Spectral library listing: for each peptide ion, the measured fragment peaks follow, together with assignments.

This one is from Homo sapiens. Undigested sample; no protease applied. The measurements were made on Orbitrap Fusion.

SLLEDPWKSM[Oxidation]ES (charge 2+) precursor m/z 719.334
129.10	1	?
159.09	1	W immonium
173.13	7	a2
173.48	1	?
201.12	6	b2
217.08	1	y2-H2O
243.13	1	?
256.14	2	?
284.14	2	?
314.21	3	b3
358.16	2	internal LED
412.23	1	internal PWK
558.28	2	b5
597.26	2	y5
775.35	1	internal PWKSM[Oxidation]E
816.39	2	y7-CH4SO
880.39	13	y7
890.37	1	?
995.42	5	y8
1038.52	1	b9-H2O
1124.46	4	y9
1203.57	2	b10
1237.54	4	y10
1332.62	10	b11
1373.66	3	?
1419.65	5	?
1437.66	100	parent
How sure: 99%

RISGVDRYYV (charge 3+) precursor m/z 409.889
112.09	2	R-NH3 immonium
115.09	2	?
118.09	7	y1
119.05	1	?
136.08	16	Y immonium
157.11	1	?
212.10	1	?
225.17	4	?
242.20	1	a2
255.11	4	?
270.19	1	b2
272.14	1	internal DR
281.15	2	y2
339.21	1	b3-H2O
357.23	2	b3
386.25	5	a4
414.25	23	b4
455.24	2	?
473.77	1	?
485.32	4	a5
513.32	4	b5
570.27	5	?
598.26	2	internal DRYY
600.32	3	y4
611.32	2	b6-NH3
616.27	2	?
628.34	8	b6
645.37	4	?
715.34	23	y5
756.45	4	a7
767.42	2	b7-NH3
784.44	26	b7
813.39	2	?
919.51	9	a8
929.50	1	b8-H2O
947.51	33	b8
1065.55	3	?
1082.58	33	a9
1092.56	2	b9-H2O
1110.57	100	b9
How sure: 99%

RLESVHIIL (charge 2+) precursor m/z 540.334
86.10	10	L/I immonium
110.07	12	H immonium
120.08	1	?
157.13	1	?
486.27	3	b4
557.35	8	a5
585.34	14	b5
593.30	1	?
594.30	2	?
694.41	5	a6
722.40	32	b6
807.49	2	a7
835.49	12	b7
948.57	7	b8
1061.66	1	?
1078.58	8	?
1079.67	100	parent
How sure: 99%